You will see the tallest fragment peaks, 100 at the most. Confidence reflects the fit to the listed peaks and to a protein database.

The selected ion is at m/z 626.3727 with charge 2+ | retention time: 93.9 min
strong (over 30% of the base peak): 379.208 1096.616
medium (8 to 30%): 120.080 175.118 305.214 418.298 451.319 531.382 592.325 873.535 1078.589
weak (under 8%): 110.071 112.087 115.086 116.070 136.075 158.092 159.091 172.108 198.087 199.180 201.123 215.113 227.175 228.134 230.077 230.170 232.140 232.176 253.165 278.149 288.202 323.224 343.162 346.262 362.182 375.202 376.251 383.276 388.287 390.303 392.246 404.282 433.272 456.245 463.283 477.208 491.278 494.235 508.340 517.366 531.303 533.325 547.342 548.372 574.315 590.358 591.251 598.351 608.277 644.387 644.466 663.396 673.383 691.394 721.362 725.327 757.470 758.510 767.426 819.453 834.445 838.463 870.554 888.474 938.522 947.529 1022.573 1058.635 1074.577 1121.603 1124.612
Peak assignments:
112.087  Imm-R-NH3
120.080  Imm-F
158.092  y1-NH3
175.118  y1
215.113  y2-NH3
232.140  y2
305.214  tag ion
343.162  int. IND
362.182  y3-NH3
379.208  y3
390.303  a1
418.298  b1
456.245  int. LIND
477.208  y4-NH3
494.235  y4
531.382  b2
591.251  y5-NH3
608.277  y5
644.466  b3
721.362  y6
758.510  b4
834.445  y7
873.535  b5
Call: (tmtpro)-LLINDFGR
Conf.: confident, 99%
Modifications: a TMTpro tag on the N-terminus
Chemical formula: C51[13C]7H95N13[15N]2O15
Calculated monoisotopic mass: 1250.7308 Da
Precursor mass error: +0.1 ppm
Matched intensity: 33%
Protein match: Histone RNA hairpin-binding protein (Slbp, P97440)
Protein's organism: Mus musculus
Stretches of unproven order: none

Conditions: The sample material stems from Mus musculus. Sample details: material: chondrocytes; extract: total protein (unenriched); fraction: 03. The proteins were cleaved with trypsin. Source instrument: Orbitrap Fusion Lumos.